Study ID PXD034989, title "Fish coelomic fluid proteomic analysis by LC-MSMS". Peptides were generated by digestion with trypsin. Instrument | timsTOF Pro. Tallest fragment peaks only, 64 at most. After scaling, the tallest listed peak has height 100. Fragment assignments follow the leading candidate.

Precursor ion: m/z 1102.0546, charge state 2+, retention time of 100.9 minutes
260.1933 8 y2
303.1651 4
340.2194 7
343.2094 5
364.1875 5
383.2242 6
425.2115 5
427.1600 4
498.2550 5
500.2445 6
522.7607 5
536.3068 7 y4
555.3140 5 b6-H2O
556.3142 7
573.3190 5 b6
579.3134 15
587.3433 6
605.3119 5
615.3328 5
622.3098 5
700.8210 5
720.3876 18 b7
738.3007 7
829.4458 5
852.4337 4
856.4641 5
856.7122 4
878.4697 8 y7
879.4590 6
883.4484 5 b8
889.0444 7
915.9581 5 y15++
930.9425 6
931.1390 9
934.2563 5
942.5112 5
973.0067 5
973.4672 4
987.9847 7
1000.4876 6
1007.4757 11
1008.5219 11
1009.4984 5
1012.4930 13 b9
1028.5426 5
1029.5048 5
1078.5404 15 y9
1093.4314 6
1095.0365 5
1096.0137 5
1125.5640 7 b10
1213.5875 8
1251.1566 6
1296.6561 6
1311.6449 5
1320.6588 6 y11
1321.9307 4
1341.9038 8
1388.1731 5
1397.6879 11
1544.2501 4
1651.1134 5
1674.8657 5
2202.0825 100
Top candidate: STAISLFYELAENDLEFIK
Probability: 0.99
Calculated monoisotopic mass: 2202.1096 Da; Error: -6.8 ppm; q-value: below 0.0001; From protein: Elongation factor 2 (EEF2, A0A8C9YUL0)